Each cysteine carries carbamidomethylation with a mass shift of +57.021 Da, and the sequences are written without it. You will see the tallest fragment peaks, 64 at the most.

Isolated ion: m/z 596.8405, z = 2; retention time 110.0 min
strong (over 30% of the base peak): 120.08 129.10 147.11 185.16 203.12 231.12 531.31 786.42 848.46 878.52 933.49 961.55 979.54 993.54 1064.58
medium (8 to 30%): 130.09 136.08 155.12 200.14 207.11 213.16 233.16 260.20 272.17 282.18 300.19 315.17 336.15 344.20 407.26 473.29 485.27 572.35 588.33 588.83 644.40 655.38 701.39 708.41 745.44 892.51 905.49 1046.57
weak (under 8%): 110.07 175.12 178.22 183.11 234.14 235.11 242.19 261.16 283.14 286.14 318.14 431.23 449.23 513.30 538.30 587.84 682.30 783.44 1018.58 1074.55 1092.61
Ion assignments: 147.11 y1, 260.20 y2, 407.26 y3, 538.30 y4, 708.41 y6, 878.52 y8, 993.54 y9, 1064.58 y10, 200.14 b2, 315.17 b3, 485.27 b5, 655.38 b7, 786.42 b8, 933.49 b9, 1046.57 b10, 129.10 y1-18, 130.09 y1-17, 242.19 y2-18, 183.11 b2-17, 905.49 a9, 1018.58 a10, 587.84 prec-18^2, 588.33 prec-17^2, 286.14 internal DGL, 120.08 Imm-F, 588.83 prec-17^2 13C
Putative peptide: KADGLLGMFLK
Est. probability: 99%
Mods: none
Molecular formula: C55H93N13O14S
Precursor mass error: -1.8 ppm
Bond coverage: 8 of 10
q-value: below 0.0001
Organism: Homo sapiens

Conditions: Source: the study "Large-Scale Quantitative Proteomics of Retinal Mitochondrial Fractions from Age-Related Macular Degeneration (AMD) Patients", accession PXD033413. Origin (species): Homo sapiens. The sample: material: retinal pigment epithelium, organelle-enriched fraction; clinical group: early AMD (Minnesota Grading System stage 2). The digestion used trypsin. What were the spectra measured on? Orbitrap Fusion Lumos.